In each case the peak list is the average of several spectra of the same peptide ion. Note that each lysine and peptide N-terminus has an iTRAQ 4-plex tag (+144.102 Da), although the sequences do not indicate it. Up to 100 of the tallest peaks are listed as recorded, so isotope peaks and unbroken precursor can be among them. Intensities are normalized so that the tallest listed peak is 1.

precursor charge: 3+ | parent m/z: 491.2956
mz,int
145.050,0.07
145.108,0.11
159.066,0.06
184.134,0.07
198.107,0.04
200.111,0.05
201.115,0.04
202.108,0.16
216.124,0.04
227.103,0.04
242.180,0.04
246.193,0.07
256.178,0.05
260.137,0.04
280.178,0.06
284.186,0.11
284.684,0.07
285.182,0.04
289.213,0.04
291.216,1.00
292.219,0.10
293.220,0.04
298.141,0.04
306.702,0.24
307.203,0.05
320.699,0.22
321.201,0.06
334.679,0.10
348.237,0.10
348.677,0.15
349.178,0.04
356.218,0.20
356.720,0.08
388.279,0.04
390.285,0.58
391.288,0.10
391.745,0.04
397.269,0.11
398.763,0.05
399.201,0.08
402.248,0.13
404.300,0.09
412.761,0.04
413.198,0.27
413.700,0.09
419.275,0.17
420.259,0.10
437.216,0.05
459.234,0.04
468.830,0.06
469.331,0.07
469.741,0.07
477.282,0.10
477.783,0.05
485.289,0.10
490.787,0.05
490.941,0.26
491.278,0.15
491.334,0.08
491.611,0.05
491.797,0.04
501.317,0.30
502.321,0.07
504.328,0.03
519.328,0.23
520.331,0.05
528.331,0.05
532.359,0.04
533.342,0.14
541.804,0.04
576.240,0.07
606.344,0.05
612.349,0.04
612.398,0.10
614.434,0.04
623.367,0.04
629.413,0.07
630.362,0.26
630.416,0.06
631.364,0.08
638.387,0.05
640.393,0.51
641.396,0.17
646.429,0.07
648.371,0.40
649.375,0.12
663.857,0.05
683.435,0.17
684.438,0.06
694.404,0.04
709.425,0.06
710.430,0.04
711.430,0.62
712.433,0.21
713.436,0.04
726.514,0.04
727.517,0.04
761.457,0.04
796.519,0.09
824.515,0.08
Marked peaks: y1 291.216; b5 711.430; y2 390.285; b4 640.393; y4 648.371; y3-H2O 501.317; y4-H2O 630.362; y3 519.328; b4++ 320.699; b5 iso1 712.433; b5++ 356.218; a5 683.435; b4 iso1 641.396; y4 iso1 649.375; whole tag 145.108; b2-NH3 397.269; prec-H2O+++ 485.289; b7++ 477.282; a4 612.398; y1 iso1 292.219; y2 iso1 391.288; a6 796.519; b5++ iso1 356.720; y4-H2O iso1 631.364; b6 824.515; y3-H2O iso1 502.321; b4++ iso1 321.201; a5 iso1 684.438; y3 iso1 520.331; b3++ 256.178; b7++ iso1 477.783; internal-PE 227.103; b4-NH3 623.367; internal-PEA 298.141; b5 iso2 713.436; y5 761.457; b5-NH3 694.404; y1 iso2 293.220; b8++ 541.804; b6++ 412.761
Peptide: RLPEAIEEVK
Match confidence: high, 99%
Could also be: -
Modified residues: only the fixed ones; Molecular formula: C60[13C]6H114N16[15N]2O19; Monoisotopic mass: 1470.8650 Da; Explained intensity: 60%; Bond coverage: 7 of 9; Residues the ladder does not order: R1-P3

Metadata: The origin of the sample is Plasmodium falciparum. The technique used to fragment the peptides was HCD.